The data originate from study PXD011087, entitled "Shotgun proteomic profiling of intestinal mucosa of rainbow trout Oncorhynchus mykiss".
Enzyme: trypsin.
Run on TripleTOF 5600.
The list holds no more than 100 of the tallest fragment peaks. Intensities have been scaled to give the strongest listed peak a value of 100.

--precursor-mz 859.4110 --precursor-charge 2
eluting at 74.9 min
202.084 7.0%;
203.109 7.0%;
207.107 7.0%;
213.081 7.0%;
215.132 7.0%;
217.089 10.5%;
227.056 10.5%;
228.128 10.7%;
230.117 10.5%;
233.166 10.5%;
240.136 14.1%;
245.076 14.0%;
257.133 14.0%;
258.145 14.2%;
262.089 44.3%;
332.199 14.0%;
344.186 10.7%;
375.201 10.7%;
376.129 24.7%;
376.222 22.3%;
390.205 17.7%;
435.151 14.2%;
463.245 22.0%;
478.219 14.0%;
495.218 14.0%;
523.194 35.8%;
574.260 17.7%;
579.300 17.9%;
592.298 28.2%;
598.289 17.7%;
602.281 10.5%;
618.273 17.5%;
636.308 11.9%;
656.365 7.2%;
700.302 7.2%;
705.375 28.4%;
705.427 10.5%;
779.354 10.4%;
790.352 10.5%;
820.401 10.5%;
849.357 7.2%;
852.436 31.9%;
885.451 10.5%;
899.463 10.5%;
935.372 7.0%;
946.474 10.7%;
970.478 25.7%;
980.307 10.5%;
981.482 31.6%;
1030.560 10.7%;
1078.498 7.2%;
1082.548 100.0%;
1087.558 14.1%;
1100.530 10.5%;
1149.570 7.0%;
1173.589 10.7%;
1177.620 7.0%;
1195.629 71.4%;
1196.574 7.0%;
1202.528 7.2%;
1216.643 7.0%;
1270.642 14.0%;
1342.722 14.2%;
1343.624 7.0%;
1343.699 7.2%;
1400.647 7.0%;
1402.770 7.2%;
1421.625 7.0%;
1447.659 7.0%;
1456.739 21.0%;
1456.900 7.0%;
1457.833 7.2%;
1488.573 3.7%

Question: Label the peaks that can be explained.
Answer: 376.222 (y3), 463.245 (y4), 592.298 (y5), 705.375 (y6), 852.436 (y7), 981.482 (y8), 1082.548 (y9), 1195.629 (y10), 1456.739 (y12), 262.089 (b2), 376.129 (b3), 523.194 (b4), 258.145 (y2-NH3), 1177.620 (y10-H2O), 618.273 (b5-H2O), 849.357 (b7-NH3), 375.201 (int(NFL)), 390.205 (int(EFL))

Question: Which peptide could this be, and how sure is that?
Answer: TC[Carbamidomethyl]NFLTEFLESTQK [firm, 99%]

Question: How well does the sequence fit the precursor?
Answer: The m/z should be 859.4087 in theory, so the error is +2.7 ppm.